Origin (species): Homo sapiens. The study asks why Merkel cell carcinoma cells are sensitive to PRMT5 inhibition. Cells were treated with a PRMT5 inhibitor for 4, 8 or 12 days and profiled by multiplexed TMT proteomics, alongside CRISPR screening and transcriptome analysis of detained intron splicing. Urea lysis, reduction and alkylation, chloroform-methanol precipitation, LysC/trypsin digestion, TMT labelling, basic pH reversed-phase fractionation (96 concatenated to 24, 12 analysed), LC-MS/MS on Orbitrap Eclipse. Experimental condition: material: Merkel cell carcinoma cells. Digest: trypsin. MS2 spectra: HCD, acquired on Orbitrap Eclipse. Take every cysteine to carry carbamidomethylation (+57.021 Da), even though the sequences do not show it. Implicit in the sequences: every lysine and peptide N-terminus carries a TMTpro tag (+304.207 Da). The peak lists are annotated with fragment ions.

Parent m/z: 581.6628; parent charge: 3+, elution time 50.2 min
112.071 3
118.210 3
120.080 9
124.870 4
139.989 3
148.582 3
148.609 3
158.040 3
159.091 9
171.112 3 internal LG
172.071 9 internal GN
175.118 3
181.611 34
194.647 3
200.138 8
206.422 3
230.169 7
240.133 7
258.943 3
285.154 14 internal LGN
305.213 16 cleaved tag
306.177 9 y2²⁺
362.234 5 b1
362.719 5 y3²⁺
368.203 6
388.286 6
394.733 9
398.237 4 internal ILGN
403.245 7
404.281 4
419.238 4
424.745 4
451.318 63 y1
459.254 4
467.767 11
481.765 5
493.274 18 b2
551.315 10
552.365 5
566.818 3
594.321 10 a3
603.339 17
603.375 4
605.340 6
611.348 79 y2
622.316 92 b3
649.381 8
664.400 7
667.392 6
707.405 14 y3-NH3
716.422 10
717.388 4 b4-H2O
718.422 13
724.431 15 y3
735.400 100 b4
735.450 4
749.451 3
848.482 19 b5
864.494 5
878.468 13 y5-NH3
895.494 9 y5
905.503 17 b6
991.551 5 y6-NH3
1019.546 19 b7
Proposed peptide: GMEILGNLCK
Estimated probability: 99%
Modifications: only the fixed ones
Molecular formula: C63[13C]14H133N15[15N]4O21S2
Backbone bonds with an ion: 9 of 9
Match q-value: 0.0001
Stretches of unproven order: none